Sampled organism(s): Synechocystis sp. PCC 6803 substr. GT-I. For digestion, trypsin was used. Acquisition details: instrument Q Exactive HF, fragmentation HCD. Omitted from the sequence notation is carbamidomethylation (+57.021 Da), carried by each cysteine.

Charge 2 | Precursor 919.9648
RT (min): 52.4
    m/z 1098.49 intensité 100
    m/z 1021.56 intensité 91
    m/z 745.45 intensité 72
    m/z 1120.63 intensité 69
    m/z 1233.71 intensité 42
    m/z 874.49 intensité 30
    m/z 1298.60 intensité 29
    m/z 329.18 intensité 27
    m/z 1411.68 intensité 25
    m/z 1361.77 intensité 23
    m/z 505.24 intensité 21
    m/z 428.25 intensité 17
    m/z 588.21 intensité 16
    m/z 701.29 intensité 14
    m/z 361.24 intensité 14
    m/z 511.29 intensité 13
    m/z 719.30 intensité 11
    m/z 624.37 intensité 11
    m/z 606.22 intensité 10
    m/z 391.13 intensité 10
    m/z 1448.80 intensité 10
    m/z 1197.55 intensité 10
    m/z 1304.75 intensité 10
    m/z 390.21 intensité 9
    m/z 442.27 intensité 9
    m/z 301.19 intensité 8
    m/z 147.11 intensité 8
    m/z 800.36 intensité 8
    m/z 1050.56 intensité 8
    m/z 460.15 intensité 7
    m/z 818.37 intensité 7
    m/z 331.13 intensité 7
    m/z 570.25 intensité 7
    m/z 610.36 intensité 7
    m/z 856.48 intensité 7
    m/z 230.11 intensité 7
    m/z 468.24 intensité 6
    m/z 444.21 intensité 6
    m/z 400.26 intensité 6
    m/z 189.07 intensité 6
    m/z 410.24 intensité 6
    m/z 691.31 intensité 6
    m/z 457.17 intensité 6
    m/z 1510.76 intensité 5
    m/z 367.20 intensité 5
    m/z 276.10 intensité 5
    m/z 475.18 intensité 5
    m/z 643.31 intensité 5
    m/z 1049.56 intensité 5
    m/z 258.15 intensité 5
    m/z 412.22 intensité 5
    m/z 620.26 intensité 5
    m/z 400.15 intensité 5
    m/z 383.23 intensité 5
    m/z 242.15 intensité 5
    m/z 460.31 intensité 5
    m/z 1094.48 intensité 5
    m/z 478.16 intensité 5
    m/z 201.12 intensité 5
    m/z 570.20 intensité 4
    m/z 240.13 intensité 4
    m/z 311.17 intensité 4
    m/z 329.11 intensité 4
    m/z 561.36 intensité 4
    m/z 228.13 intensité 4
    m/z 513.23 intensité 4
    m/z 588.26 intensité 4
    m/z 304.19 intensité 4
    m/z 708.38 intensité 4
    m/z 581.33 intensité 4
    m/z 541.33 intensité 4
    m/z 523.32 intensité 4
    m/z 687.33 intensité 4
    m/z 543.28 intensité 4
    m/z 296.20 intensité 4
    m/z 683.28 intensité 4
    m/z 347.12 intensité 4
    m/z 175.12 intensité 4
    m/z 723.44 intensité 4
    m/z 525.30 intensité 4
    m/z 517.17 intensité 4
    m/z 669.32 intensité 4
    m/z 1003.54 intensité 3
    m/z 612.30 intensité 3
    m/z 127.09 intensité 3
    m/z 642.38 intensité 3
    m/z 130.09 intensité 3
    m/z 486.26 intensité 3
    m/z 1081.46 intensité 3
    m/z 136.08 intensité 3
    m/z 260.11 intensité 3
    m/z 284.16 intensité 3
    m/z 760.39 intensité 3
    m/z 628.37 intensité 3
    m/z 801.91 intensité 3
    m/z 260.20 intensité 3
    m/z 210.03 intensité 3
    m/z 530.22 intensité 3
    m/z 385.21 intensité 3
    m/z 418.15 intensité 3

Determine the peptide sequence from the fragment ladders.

The 2+ precursor at m/z 919.9648 corresponds to a neutral mass of 1837.915 Da.

y-ion series, C-terminus onward, starting at 19.018 (water plus a proton):
y1 147.11: +128.09 = K
y2 260.20: +113.09 = L/I
y3 361.24: +101.04 = T
y4 460.31: +99.07 = V
y5 561.36: +101.05 = T
y7 745.45: +184.09 = perhaps P + S (order unknown)
y8 874.49: +129.04 = E
y9 1021.56: +147.07 = F
y10 1120.63: +99.07 = V
y11 1233.71: +113.08 = L/I
y12 1304.75: +71.04 = A
y13 1361.77: +57.02 = G
y14 1448.80: +87.03 = S
MH+ - last y ion: 390.12 = residues left unassigned

For the b series, read from the N-terminus and start from a proton (1.007):
b2 189.07: +188.06 = perhaps G + M, or S + T (order unknown)
b3 276.10: +87.03 = S
b4 391.13: +115.03 = D
b5 478.16: +87.03 = S
b? 606.22: +128.06 = perhaps Q, or A + G (order unknown)
b? 719.30: +113.08 = L/I
b? 818.37: +99.07 = V
b? 1094.48: +276.11 = perhaps E + F (order unknown)

Partial sequence: [gap 188.06]SDSGALVFE[gap 184.09]TVTLK. I and L are not distinguished.

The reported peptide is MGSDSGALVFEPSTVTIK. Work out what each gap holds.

188.06 Da is MG, whose residues add up to 188.062.
184.09 Da is PS, whose residues add up to 184.085.
Peptide mass: 1837.913 Da (calculated).

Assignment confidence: confident, 99%
Marked peaks: y1 = 147.11, y2 = 260.20, y3 = 361.24, y4 = 460.31, y5 = 561.36, y7 = 745.45, y8 = 874.49, y9 = 1021.56, y9 2+ = 511.29, y10 = 1120.63, y11 = 1233.71, y12 = 1304.75, y13 = 1361.77, y14 = 1448.80, b2 = 189.07, b3 = 276.10, b4 = 391.13, b5 = 478.16, b7 = 606.22, b8 = 719.30, b9 = 818.37, b11 = 1094.48, y1-NH3 = 130.09, y8-H2O = 856.48, y9-H2O = 1003.54, b5-H2O = 460.15, b6-H2O = 517.17, b7-H2O = 588.21, b8-H2O = 701.29, b9-H2O = 800.36, a8 = 691.31, int TV = 201.12, int GAL = 242.15, int SGAL = 329.18, int DSGA = 331.13, int GSDS = 347.12, int PSTV = 385.21, int PSTVT = 486.26